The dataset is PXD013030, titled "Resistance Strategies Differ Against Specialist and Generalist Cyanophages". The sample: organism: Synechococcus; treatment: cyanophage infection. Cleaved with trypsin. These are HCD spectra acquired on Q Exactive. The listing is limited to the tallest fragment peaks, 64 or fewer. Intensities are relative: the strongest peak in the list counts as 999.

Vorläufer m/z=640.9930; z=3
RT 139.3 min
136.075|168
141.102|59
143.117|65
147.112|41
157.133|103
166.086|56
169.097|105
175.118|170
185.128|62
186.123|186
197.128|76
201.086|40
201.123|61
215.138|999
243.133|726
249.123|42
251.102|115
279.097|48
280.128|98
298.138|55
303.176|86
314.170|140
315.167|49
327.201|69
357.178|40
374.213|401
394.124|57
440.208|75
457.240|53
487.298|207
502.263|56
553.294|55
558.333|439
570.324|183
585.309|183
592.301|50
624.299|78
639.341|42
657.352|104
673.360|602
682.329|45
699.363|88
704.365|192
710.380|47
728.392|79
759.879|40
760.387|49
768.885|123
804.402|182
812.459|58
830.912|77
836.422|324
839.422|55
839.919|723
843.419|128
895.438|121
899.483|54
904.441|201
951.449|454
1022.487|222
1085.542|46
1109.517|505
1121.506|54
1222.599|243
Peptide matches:
- LEAAEK[Carboxymethyl]LSANYDAIAQR (confidence 70%)
Assignments:
136.075|168 "Imm-Y"
141.102|59 "n/a"
143.117|65 "n/a"
147.112|41 "n/a"
157.133|103 "internal AI-28"
166.086|56 "n/a"
169.097|105 "n/a"
175.118|170 "y1"
185.128|62 "internal AI"
186.123|186 "n/a"
197.128|76 "n/a"
201.086|40 "internal EA"
201.123|61 "internal LS"
215.138|999 "a2"
243.133|726 "b2"
249.123|42 "n/a"
251.102|115 "internal YD-28"
279.097|48 "internal YD"
280.128|98 "n/a"
298.138|55 "n/a"
303.176|86 "y2"
314.170|140 "b3"
315.167|49 "n/a"
327.201|69 "n/a"
357.178|40 "n/a"
374.213|401 "y3"
394.124|57 "n/a"
440.208|75 "n/a"
457.240|53 "n/a"
487.298|207 "y4"
502.263|56 "n/a"
553.294|55 "n/a"
558.333|439 "y5"
570.324|183 "n/a"
585.309|183 "n/a"
592.301|50 "n/a"
624.299|78 "n/a"
639.341|42 "n/a"
657.352|104 "n/a"
673.360|602 "y6"
682.329|45 "n/a"
699.363|88 "n/a"
704.365|192 "y12^2"
710.380|47 "n/a"
728.392|79 "n/a"
759.879|40 "y13-18^2"
760.387|49 "y13-18^2+i"
768.885|123 "y13^2"
804.402|182 "y14^2"
812.459|58 "n/a"
830.912|77 "y15-18^2"
836.422|324 "y7"
839.422|55 "n/a"
839.919|723 "y15^2"
843.419|128 "n/a"
895.438|121 "y16-18^2"
899.483|54 "n/a"
904.441|201 "y16^2"
951.449|454 "n/a"
1022.487|222 "n/a"
1085.542|46 "b10"
1109.517|505 "n/a"
1121.506|54 "n/a"
1222.599|243 "n/a"